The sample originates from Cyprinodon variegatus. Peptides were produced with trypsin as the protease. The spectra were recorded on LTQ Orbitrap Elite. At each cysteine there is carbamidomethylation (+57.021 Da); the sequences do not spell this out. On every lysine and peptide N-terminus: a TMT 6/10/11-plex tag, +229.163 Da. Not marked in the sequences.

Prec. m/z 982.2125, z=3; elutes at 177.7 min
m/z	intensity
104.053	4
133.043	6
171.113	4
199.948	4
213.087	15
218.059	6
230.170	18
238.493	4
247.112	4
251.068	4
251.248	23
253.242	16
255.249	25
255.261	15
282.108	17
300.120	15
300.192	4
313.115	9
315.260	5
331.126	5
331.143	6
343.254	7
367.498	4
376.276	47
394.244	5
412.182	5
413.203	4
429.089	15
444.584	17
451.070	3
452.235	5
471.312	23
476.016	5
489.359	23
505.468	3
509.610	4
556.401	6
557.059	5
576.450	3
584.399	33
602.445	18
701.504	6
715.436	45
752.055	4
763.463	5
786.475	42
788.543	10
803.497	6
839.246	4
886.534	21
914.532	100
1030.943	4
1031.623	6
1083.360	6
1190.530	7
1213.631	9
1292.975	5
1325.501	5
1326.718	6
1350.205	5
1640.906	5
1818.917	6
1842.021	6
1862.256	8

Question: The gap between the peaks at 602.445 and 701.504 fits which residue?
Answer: Peak-to-peak difference 99.059; matches valine (V), residue mass 99.068.

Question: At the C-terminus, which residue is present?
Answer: Lysine, symbol K.

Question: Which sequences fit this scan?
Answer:
- LQLMAQPDSLCGISAVDQSVLIK, probability 99%

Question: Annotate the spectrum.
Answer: imm. M 104.053, imm. C(cam) 133.043, int(GI) 171.113, int(PD) 213.087, int(CG) 218.059, tag ion 230.170, int(PDS-H2O) 282.108, int(PDS) 300.120, int(SVL) 300.192, int(DQS-H2O) 313.115, a1 315.260, int(DQS) 331.126, int(MAQ) 331.143, b1 343.254, y1 376.276, int(AQPD) 412.182, int(PDSL) 413.203, b2 471.312, y2 489.359, a3 556.401, b3 584.399, y3 602.445, y4 701.504, b4 715.436, b5 786.475, y5 788.543, a6 886.534, b6 914.532, y7 1031.623, b9 1213.631, b10 1326.718

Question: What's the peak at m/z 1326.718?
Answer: It is b10 at m/z 1326.718: the first 10 residues (LQLMAQPDSL), charge 1+.

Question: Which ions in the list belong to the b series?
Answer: b1, b2, b3, b4, b5, b6, b9 and b10.

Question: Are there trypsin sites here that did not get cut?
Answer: Zero missed sites.